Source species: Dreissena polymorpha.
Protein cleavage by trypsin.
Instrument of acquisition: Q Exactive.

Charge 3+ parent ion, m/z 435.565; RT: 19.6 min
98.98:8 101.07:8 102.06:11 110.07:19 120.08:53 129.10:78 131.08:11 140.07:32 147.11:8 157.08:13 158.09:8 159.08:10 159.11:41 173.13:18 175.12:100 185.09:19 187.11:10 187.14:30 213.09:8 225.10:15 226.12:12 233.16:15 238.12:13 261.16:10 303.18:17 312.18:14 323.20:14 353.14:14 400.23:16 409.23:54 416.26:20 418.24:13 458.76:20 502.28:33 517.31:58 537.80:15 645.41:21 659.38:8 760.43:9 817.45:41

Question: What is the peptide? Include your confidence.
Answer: {"ETASVGDKTIQR": "99%"}

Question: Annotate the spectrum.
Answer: imm. Q at 101.07, a1+ at 102.06, int AS-CO at 131.08, y1-NH3+ at 158.09, int AS at 159.08, int SV-CO at 159.11, y1+ at 175.12, int SV at 187.11, b2-H2O+ at 213.09, y2+ at 303.18, y5++ at 323.20, y7++ at 409.23, y3+ at 416.26, y8++ at 458.76, y9++ at 502.28, y4+ at 517.31, y10++ at 537.80, y5+ at 645.41, y6+ at 760.43, y7+ at 817.45

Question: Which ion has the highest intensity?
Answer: The m/z 175.12 peak is y1+, meaning the last residue (R), charge 1+.

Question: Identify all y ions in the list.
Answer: y1, y2, y3, y4, y5, y6, y7, y8, y9 and y10.